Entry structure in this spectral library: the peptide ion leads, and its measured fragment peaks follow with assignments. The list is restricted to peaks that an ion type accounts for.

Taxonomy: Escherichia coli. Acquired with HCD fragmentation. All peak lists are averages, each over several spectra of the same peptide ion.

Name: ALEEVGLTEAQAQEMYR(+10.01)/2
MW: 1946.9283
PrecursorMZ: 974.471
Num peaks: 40
101.071 13 imm. Q
102.055 17 imm. E
136.075 23 imm. Y
143.117 9 internal GL-28
157.133 73 a2
171.112 14 internal GL
183.076 6 internal EA-18
185.128 100 b2
197.128 11 internal LT-18
201.087 8 internal EA
201.123 11 internal EV-28
211.107 8 internal EV-18
213.086 11 internal TE-18
215.138 11 internal LT
229.118 10 internal EV
231.097 17 internal TE
241.081 25 internal EE-18
243.133 18 internal LE
254.149 10 internal GLT-18
258.108 10 internal QE
259.092 42 internal EE
272.159 5 internal GLT
314.170 27 b3
340.149 15 internal EEV-18
348.189 11 y2
358.159 10 internal EEV
372.175 11 internal LEE
415.218 6 a4
443.213 17 b4
479.230 21 y3
608.271 11 y4
736.330 11 y5
807.367 23 y6
935.425 16 y7
1006.462 39 y8
1135.504 23 y9
1236.552 40 y10
1349.636 11 y11
1406.658 44 y12
1505.725 8 y13
Assignment confidence: very strong, 99%

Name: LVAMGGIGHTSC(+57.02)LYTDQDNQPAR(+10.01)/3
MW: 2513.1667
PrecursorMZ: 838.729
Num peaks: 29
101.071 5 imm. Q
104.053 6 imm. M
110.071 35 imm. H
136.075 32 imm. Y
141.102 8 internal PA-28
167.092 10 internal GH-28
169.097 13 internal PA
175.089 7 internal AM-28
185.127 26 y1
185.164 100 a2
195.087 18 internal GH
203.084 4 internal AM
213.159 66 b2
239.113 6 internal HT
284.196 25 b3
296.134 6 internal GHT
353.216 40 y3
481.274 7 y4
578.290 6 y5-17
595.317 49 y5
710.343 14 y6
820.389 4 y7-18
821.375 12 y7-17
953.428 17 y8
1054.476 24 y9
1217.538 14 y10
1330.622 5 y11
1577.683 7 y13
1678.729 5 y14
Assignment confidence: very strong, 99%

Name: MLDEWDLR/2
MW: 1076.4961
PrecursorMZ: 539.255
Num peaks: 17
158.093 5 y1-17
159.091 11 imm. W
175.119 32 y1
217.083 6 internal DE-28
217.137 98 a2
245.077 6 internal DE
245.132 13 b2
271.177 6 y2-17
288.203 100 y2
302.113 5 internal WD
360.157 6 b3
403.231 8 y3
589.309 20 y4
700.340 5 y5-18
718.354 32 y5
833.379 72 y6
946.463 26 y7
Assignment confidence: very strong, 99%